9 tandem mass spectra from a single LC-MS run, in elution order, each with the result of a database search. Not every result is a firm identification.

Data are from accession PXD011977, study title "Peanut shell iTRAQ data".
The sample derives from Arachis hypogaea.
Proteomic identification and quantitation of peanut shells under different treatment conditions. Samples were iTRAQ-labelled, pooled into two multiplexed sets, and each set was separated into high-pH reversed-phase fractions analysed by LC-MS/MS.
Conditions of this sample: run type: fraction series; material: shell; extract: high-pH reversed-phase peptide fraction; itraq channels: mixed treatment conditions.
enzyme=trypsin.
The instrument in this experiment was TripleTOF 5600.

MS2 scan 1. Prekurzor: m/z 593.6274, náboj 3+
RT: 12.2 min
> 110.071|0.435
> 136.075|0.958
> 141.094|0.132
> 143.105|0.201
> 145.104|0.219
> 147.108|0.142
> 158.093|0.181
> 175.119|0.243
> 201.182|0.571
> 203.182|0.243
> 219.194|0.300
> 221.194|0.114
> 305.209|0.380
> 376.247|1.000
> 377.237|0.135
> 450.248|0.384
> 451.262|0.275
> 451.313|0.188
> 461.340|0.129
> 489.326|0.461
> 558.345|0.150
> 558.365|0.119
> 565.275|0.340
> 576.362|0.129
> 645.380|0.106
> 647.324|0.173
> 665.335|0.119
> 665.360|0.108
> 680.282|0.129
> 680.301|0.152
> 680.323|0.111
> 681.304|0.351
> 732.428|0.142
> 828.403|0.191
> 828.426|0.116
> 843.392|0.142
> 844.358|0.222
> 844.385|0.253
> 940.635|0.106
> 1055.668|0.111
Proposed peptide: (itraq8)-AISSSNAYN(deam)DQFR as its M+1 isotope
Reliability: 0.85
Marked peaks:
  136.075 immonium Y
  158.093 y_1-NH3
  175.119 y_1
  376.247 b_1
  450.248 y_3
  461.340 a_2
  489.326 b_2
  558.365 b_3-H2O
  565.275 y_4
  576.362 b_3
  645.380 b_4-H2O
  680.301 y_5
  681.304 y_5+i
  732.428 b_5-H2O

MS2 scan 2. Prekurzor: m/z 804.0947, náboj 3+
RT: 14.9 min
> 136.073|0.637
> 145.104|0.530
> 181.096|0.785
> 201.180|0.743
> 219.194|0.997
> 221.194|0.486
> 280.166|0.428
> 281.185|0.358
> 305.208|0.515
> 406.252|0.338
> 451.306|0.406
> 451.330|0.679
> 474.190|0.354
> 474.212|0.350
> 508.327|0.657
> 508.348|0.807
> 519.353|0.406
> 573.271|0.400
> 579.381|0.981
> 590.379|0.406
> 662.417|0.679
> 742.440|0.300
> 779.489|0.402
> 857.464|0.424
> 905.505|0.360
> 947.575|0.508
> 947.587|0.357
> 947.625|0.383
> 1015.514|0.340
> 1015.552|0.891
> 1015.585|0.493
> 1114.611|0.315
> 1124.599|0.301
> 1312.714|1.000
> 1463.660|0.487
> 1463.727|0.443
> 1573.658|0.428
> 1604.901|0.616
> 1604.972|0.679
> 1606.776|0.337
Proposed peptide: (itraq8)-TLAADESQGN(deam)GNPASLAGK(itraq8)
Reliability: 0.65
Other possibilities: (itraq8)-TLAADESQGNGN(deam)PASLAGK(itraq8) (confidence 0.15)
Marked peaks, taking the likeliest candidate:
  451.330 y_1
  508.348 y_2
  519.353 b_2
  579.381 y_3
  590.379 b_3
  779.489 y_5
  905.505 b_6
  947.587 y_7
  1463.727 b_12

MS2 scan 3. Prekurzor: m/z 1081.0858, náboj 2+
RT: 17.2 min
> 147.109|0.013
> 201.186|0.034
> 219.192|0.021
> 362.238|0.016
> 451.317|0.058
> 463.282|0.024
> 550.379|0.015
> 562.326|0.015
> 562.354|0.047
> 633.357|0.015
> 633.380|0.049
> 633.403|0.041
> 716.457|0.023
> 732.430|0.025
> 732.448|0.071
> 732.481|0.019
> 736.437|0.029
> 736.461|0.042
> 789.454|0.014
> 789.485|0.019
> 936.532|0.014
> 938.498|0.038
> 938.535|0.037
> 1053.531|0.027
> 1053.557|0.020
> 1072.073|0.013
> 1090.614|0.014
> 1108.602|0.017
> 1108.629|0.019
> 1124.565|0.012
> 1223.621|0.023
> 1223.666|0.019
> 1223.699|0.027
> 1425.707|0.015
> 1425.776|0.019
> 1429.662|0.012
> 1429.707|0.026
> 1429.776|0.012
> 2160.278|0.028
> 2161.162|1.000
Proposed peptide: (itraq8)-GTVAVGFTAN(deam)SDGEVK(itraq8)
Reliability: 0.99
Marked peaks:
  362.238 b_1
  451.317 y_1
  463.282 b_2
  550.379 y_2
  562.354 b_3
  633.380 b_4
  732.448 b_5
  736.461 y_4
  789.485 b_6
  936.532 b_7
  938.498 y_6
  1053.531 y_7
  1072.073 precursor-H2O^2
  1090.614 b_9-H2O
  1108.629 b_9
  1124.565 y_8
  1223.666 b_10
  1425.707 b_12
  1429.707 y_11
  2161.162 precursor

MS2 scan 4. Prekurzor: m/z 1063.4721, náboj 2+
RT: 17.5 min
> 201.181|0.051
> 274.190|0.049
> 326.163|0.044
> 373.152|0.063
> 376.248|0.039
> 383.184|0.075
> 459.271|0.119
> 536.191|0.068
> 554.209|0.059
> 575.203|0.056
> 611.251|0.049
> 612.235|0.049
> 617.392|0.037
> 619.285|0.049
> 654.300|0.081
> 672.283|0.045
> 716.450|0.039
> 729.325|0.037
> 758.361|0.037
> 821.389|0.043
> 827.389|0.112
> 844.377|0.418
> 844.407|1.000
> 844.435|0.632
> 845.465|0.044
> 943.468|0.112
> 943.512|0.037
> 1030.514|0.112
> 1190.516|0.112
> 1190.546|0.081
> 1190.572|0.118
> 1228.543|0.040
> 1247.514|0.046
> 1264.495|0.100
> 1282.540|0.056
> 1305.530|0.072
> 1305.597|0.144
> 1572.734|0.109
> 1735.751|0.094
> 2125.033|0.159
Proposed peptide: DSTSYGPLDC(cam)SVPQC(cam)GQVR
Reliability: 0.90
Marked peaks:
  274.190 y_2
  459.271 y_4
  554.209 b_5
  758.361 y_13^2
  827.389 y_7-NH3
  844.407 y_7
  943.468 y_8
  1030.514 y_9
  1190.546 y_10
  1282.540 b_12
  1572.734 y_14

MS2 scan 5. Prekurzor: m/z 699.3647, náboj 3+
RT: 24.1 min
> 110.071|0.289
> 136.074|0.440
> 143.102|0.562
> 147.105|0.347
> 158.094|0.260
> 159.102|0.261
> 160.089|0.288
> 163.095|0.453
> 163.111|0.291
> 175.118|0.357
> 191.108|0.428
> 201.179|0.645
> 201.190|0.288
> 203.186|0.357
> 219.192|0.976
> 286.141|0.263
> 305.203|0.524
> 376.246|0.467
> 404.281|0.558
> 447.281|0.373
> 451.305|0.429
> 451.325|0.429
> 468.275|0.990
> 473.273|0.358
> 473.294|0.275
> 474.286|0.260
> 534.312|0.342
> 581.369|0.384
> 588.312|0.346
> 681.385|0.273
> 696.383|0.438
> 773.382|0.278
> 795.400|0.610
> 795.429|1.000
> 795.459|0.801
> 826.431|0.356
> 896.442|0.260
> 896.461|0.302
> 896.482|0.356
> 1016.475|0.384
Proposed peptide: (itraq8)-YLN(deam)EAALGDANADAINR
Reliability: 0.98
Marked peaks:
  136.074 immonium Y
  158.094 y_1-NH3
  175.118 y_1
  286.141 y_5-NH3^2
  468.275 b_1
  581.369 b_2
  588.312 y_5
  696.383 b_3
  773.382 y_7
  826.431 y_8-H2O
  896.461 b_5
  1016.475 y_10

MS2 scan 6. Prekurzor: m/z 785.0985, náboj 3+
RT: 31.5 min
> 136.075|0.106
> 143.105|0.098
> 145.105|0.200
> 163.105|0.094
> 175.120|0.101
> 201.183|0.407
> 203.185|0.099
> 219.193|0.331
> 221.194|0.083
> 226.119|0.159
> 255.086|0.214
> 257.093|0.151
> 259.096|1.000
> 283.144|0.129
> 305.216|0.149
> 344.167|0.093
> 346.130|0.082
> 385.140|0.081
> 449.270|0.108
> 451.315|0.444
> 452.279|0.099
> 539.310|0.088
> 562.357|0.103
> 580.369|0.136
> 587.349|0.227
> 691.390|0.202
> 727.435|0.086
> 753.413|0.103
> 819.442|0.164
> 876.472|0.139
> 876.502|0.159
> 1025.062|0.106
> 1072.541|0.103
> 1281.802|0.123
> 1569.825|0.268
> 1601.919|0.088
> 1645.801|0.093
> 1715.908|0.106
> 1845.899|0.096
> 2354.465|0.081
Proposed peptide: (itraq8)-FSVN(deam)GFDVYK(itraq8)PTLTR
Reliability: 0.98
Marked peaks:
  136.075 immonium Y
  175.120 y_1
  305.216 whole tag
  452.279 b_1
  539.310 b_2
  587.349 y_5
  753.413 b_4
  1072.541 b_7
  1281.802 y_8
  1715.908 y_12

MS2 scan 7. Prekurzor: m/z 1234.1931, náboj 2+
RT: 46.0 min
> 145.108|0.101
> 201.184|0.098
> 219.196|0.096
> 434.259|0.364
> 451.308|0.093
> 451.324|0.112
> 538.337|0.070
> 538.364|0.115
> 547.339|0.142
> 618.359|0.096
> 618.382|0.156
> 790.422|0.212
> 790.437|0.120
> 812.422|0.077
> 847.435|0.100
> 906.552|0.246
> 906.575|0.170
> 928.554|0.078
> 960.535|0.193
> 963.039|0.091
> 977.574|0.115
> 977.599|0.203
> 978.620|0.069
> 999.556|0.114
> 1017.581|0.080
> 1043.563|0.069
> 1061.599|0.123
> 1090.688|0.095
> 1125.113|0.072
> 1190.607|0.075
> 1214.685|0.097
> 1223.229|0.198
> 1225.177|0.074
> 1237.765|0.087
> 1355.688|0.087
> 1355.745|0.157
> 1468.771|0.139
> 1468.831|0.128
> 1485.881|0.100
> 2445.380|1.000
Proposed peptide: no peptide assigned

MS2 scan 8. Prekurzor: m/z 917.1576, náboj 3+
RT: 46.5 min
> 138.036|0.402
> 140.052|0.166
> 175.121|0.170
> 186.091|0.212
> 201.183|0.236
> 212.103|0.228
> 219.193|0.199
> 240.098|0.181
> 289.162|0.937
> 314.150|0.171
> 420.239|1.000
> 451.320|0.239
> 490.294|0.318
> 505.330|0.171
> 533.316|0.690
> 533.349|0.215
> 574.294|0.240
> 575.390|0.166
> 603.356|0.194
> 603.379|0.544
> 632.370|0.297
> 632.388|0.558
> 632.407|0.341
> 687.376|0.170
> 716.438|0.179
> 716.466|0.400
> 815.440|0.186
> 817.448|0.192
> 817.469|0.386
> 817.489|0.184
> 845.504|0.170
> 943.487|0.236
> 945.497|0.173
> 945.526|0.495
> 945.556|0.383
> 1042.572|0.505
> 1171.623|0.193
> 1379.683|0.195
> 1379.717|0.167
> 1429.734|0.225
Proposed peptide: (itraq8)-AGGIIEQSFLPGGFSVEMSSK(itraq8)
Reliability: 0.80
Marked peaks:
  451.320 y_1
  490.294 b_3
  603.379 b_4
  716.466 b_5
  845.504 b_6
  1429.734 y_11

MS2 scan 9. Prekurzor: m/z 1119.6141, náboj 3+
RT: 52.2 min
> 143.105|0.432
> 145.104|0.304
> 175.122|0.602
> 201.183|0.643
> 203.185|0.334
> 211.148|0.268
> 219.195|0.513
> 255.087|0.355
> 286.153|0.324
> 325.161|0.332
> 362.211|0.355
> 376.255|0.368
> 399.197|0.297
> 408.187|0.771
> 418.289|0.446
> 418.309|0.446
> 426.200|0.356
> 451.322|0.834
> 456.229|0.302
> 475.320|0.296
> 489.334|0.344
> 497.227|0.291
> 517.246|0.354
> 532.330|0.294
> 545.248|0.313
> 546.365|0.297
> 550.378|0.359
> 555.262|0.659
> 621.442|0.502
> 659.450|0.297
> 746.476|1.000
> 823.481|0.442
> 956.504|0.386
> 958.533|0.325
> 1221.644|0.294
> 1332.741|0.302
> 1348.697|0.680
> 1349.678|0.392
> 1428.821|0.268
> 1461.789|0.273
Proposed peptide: (itraq8)-LAGISPSVDTSLPPDSSPTFLFSN(deam)GLK(itraq8)
Reliability: 0.75
Marked peaks:
  362.211 TFL internal
  418.289 b_1
  451.322 y_1
  489.334 b_2
  546.365 b_3
  659.450 b_4
  746.476 b_5
  823.481 y_5
  956.504 y_15^2
  1332.741 b_11
  1349.678 y_23^2
  1428.821 y_10